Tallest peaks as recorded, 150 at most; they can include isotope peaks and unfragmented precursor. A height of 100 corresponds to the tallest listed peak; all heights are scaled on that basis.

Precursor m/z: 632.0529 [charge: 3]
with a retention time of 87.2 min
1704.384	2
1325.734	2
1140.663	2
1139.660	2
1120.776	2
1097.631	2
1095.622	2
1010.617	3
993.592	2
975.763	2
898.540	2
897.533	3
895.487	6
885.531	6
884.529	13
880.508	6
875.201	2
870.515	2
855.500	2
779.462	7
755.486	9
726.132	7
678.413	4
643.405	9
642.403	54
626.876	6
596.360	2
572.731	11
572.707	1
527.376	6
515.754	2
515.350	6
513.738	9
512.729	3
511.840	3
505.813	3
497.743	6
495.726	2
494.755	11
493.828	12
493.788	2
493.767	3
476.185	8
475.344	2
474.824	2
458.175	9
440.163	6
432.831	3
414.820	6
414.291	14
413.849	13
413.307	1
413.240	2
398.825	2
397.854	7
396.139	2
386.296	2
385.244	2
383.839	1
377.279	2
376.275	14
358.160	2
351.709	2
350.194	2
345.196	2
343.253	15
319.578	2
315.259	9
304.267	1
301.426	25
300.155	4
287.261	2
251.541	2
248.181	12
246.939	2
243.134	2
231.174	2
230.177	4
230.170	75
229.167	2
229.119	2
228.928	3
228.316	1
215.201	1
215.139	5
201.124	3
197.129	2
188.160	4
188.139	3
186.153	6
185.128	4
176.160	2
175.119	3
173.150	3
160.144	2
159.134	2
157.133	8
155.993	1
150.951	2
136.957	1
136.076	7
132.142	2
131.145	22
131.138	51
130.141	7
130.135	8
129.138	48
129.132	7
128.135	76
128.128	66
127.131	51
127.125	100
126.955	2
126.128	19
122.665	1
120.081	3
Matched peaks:
* 376.275 = y1 +K[+229.1629]
* 897.533 = y5
* 1010.617 = y6 +I
* 505.813 = y6++
* 1139.660 = y7 +E
* 626.876 = y8++ +I
* 343.253 = b1 +[+229.1629]-L
* 414.291 = b2 +A
* 527.376 = b3 +L
* 642.403 = b4 +D
* 755.486 = b5 +I
* 884.529 = b6 +E
* 515.350 = y2-NH3
* 678.413 = y3-NH3
* 779.462 = y4-NH3
* 880.508 = y5-NH3
* 993.592 = y6-NH3
* 315.259 = a1
* 386.296 = a2
* 300.155 = int(ALD)
* 358.160 = int(DIE)
* 413.240 = int(ALDI)
* 136.076 = Y immonium
* 230.170 = whole tag
* 126.128 = tag reporter
* 127.125 = tag reporter
* 127.131 = tag reporter
* 128.128 = tag reporter
* 128.135 = tag reporter
* 129.132 = tag reporter
* 129.138 = tag reporter
* 130.135 = tag reporter
* 130.141 = tag reporter
* 131.138 = tag reporter
* 131.145 = tag reporter
* 132.142 = tag reporter isotope
* 231.174 = whole tag isotope
* 377.279 = y1 isotope
* 643.405 = b4 isotope
* 885.531 = b6 isotope
* 898.540 = y5 isotope
* 1140.663 = y7 isotope
Ranking:
#1 [+229.1629]-LALDIEITTYRK[+229.1629] (confidence 99%)
Mods: a TMT 6/10/11-plex tag on the N-terminus and a TMT 6/10/11-plex tag on K12 | Chemical formula: C81[13C]8H150N18[15N]2O24 | Mass error: +1.5 ppm | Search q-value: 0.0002 | Protein match: Keratin, type II cytoskeletal 8 (Krt8, P11679) | Location: 388-399 | Taxon: Mus musculus | Observed mass: 1893.137 Da

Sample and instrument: organism=Mus musculus. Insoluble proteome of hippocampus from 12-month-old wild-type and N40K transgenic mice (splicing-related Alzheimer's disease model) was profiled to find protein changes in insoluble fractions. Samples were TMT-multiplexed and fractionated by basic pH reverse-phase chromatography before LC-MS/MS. Conditions of this sample: run type: fraction series; material: hippocampus; time: 12 months of age; extract: RIPA-insoluble fraction (8 M urea, 2% SDS); tmt mix: wild type and N40K transgenic; fraction: 25. enzyme=trypsin. MS instrument: Q Exactive HF | fragmentation: HCD.